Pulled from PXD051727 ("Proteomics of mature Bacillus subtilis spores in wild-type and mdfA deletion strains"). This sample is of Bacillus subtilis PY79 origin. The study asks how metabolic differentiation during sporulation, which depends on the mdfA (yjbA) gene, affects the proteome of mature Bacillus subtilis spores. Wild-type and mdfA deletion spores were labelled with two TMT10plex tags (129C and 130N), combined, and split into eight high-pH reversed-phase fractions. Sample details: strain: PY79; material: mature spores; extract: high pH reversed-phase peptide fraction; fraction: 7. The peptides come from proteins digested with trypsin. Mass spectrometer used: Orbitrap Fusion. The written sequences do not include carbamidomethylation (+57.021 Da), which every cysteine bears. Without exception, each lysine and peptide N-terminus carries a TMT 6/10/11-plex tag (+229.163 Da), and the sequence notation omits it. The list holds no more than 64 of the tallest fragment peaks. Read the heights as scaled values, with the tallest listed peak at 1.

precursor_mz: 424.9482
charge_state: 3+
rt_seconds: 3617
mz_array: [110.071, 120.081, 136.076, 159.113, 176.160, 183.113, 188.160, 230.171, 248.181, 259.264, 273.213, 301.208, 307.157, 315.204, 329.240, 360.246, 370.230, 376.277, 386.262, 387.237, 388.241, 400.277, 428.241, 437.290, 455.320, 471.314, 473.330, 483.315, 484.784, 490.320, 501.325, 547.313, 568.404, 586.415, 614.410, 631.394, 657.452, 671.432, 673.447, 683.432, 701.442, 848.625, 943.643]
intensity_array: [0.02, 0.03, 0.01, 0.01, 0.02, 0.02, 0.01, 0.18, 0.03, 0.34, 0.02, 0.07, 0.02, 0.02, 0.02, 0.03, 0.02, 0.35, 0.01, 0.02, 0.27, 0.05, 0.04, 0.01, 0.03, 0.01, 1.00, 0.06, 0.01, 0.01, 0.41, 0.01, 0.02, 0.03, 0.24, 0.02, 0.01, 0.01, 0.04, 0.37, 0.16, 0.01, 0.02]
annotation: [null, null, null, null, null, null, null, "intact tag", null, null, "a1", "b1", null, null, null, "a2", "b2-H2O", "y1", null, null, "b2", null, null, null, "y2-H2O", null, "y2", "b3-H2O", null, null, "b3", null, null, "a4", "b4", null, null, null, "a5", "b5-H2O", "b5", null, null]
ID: ASILSVPK - secure, 99%
Calculated monoisotopic mass: 1271.8219 Da | Intensity explained: 80% | Backbone bonds with an ion: 7 of 7 | Organism: Bacillus subtilis | Observed mass: 1271.823 Da | Residues the ladder does not order: none